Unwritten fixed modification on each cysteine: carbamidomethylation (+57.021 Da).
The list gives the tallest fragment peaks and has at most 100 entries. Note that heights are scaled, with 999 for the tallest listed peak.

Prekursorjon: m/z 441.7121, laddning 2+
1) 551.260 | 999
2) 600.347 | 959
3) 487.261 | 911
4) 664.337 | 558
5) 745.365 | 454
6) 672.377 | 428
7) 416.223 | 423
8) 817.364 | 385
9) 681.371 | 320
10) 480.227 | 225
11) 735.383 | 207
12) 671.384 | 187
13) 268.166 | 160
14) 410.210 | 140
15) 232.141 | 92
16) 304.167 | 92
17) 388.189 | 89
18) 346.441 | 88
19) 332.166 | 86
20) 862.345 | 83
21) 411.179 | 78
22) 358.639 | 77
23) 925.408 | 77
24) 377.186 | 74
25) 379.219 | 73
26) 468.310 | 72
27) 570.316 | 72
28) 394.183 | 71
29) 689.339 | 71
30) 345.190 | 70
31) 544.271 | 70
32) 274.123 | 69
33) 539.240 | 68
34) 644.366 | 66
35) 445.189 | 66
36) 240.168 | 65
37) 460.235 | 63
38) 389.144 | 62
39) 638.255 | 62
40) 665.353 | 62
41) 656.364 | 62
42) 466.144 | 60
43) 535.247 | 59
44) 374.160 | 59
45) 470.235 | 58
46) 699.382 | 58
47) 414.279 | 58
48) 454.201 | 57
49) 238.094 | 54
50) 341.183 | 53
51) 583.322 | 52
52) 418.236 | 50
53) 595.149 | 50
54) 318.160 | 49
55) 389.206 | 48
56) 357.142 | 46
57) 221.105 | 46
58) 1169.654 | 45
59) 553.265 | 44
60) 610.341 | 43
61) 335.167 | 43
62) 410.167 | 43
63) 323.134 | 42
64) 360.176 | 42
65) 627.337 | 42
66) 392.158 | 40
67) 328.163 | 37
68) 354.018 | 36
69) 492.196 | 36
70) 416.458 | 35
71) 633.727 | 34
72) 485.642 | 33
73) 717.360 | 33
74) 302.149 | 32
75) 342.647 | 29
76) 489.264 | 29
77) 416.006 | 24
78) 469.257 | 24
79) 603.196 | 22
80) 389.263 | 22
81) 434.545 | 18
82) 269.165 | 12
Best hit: M[Oxidation]AIAASM[Oxidation]R [0.99]
Elemental formula: C34H63N11O12S2; Monoisotopic mass: 881.4099 Da; Intensity explained: 49%; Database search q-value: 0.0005; Protein's organism: Flavobacterium johnsoniae
Annotation:
- 551.260: y5
- 600.347: y6-CH4SO
- 487.261: y5-CH4SO
- 664.337: y6
- 416.223: y4-CH4SO
- 480.227: y4
- 735.383: y7
- 671.384: y7-CH4SO
- 268.166: b3-CH4SO
- 304.167: a3
- 332.166: b3
- 345.190: y3-CH4SO
- 392.158: y3-NH3
- 717.360: y7-H2O

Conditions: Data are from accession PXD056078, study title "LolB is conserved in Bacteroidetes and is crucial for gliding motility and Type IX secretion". This one is from Flavobacterium johnsoniae. For digestion, trypsin was used. The data come from timsTOF Pro.